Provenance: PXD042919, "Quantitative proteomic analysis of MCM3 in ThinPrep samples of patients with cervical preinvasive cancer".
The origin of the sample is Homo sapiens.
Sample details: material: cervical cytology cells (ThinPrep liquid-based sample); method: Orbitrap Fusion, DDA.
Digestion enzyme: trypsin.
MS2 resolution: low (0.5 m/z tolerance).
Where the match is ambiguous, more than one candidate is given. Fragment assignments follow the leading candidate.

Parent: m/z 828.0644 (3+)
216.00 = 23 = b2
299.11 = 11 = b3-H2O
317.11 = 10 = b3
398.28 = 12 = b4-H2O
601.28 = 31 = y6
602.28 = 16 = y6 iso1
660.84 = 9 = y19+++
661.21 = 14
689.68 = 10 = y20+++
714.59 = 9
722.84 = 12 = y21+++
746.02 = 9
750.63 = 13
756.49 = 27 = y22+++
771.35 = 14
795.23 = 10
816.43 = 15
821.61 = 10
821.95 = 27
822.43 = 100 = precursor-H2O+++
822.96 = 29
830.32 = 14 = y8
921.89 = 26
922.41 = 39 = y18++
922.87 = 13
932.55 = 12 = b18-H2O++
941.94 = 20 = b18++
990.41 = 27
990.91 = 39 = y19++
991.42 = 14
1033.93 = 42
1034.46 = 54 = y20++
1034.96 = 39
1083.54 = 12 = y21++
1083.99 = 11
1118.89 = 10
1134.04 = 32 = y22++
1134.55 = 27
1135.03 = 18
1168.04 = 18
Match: SQTVSHGGAREQGQTQTQPGSGQR
Probability correct: 90%
Chemical formula: C97H160N38O39 | Error: +0.4 ppm | Bond coverage: 7 of 23 | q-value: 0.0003 | Protein's organism: Homo sapiens | Observed mass: 2481.171 Da